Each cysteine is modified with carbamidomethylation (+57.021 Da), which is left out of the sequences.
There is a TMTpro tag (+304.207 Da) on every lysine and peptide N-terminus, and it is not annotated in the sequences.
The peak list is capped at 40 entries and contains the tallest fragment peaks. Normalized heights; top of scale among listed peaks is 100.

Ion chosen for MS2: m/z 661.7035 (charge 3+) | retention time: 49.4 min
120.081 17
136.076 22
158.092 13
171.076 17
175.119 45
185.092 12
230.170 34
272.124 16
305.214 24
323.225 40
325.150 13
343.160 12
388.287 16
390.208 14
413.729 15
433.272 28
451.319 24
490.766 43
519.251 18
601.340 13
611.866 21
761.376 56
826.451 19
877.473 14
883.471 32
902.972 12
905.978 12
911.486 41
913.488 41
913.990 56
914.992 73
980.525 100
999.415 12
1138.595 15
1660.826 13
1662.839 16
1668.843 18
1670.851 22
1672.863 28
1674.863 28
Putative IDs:
#1 QIEKDLEEQSR (very strong, 99%)
Formula: C72[13C]14H145N19[15N]4O29 | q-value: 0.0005 | From protein: DCC-interacting protein 13-alpha (APPL1, Q9UKG1) | Residues: 658-668 | Residues the ladder does not order: I2-D5, L6-E7, Q9-S10
Ion assignments: 158.092 [y1-NH3+] | 175.119 [y1+] | 305.214 [intact tag] | 390.208 [y3+] | 433.272 [b1+] | 519.251 [y4+] | 611.866 [b5++] | 761.376 [y6+]

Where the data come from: Material from Homo sapiens was analysed. Protein cleavage by trypsin. The instrument in this experiment was Orbitrap Exploris 480; ions were fragmented by HCD.